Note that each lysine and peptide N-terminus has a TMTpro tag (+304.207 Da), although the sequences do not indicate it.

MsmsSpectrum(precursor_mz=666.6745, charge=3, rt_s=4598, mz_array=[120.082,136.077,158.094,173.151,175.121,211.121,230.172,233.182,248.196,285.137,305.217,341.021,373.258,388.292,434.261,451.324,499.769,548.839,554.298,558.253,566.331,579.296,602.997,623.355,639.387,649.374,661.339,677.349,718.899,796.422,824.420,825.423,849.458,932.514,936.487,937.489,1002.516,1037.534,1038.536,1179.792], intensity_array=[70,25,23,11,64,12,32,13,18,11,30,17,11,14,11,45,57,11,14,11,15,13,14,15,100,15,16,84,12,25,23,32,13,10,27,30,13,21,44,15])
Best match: EGADFHTSAEFEVVR
Estimated probability: 99%
Mods: only the fixed ones
Theoretical neutral mass: 1996.9815 Da
Error: +10.1 ppm
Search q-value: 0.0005
Species: Mus musculus
Precursor neutral mass: 1997.002 Da
Order not shown by the fragments: G2-D4, A9-E10, F11-E12
Peaks accounted for: 175.121 y1; 373.258 y3; 649.374 y5; 849.458 y7; 936.487 y8; 1037.534 y9; 661.339 y11 2+; 434.261 b1; 677.349 b4; 824.420 b5; 158.094 y1-NH3; 796.422 a5; 120.082 immonium F; 305.217 cleaved tag; 937.489 y8 13C

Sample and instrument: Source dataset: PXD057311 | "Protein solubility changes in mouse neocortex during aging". organism=Mus musculus. Conditions of this sample: run type: fraction series; material: neocortex; fraction: basic pH fraction 42. Digestion enzyme: trypsin. Spectra were recorded on Orbitrap Exploris 480 using HCD fragmentation.